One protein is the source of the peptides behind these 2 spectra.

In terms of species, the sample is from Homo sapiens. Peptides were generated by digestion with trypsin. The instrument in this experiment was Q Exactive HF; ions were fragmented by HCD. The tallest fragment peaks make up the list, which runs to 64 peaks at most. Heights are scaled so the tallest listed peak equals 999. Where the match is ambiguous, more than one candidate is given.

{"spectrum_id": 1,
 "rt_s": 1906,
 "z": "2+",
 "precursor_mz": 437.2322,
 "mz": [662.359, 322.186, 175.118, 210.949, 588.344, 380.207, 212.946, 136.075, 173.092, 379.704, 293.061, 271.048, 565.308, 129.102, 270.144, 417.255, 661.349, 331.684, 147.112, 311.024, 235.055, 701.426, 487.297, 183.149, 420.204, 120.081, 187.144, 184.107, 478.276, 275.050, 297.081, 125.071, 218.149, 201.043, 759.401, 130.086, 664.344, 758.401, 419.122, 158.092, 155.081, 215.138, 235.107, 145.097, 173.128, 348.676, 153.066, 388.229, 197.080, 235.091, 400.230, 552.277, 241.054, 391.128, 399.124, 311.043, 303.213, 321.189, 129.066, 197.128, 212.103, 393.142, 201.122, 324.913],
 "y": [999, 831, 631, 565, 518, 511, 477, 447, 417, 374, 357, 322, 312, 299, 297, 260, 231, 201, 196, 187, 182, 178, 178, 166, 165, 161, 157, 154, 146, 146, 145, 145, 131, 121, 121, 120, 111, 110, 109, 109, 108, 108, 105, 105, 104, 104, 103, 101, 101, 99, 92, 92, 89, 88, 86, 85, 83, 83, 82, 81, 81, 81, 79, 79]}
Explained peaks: 175.118 = y1, 478.276 = y4, 565.308 = y5, 662.359 = y6, 331.684 = y6++, 380.207 = y7++, 212.103 = b2, 158.092 = y1-NH3, 184.107 = a2, 120.081 = Imm-F
Possible identities:
  NPPSGFVR (confident, 98%)

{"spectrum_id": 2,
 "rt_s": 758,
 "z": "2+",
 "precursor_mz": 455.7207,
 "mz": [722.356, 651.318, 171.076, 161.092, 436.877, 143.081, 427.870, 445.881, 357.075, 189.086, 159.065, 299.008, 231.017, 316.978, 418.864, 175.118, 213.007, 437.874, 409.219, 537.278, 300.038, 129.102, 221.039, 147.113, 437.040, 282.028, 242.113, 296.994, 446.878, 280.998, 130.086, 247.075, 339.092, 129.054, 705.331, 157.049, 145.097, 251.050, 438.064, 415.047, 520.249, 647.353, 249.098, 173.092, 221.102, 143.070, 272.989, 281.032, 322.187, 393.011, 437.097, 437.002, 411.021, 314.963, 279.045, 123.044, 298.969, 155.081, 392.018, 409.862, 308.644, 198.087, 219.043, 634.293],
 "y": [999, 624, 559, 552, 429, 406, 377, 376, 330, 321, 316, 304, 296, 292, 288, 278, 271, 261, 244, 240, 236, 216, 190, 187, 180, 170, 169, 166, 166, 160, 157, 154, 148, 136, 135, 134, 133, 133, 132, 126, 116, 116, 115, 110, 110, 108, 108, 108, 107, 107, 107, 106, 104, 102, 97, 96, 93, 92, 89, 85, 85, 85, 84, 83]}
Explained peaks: 175.118 = y1, 322.187 = y2, 409.219 = y3, 537.278 = y4, 651.318 = y5, 722.356 = y6, 189.086 = b2, 520.249 = y4-NH3, 634.293 = y5-NH3, 705.331 = y6-NH3, 171.076 = b2-H2O, 242.113 = b3-H2O, 161.092 = a2
Possible identities:
  STANQSFR (confident, 99%)

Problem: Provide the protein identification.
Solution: Rho-associated protein kinase 1 (ROCK1, Q13464).

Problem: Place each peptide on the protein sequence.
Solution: NPPSGFVR (1319-1326), STANQSFR (1336-1343).

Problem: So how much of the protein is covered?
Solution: 16 out of 1354 residues (1%).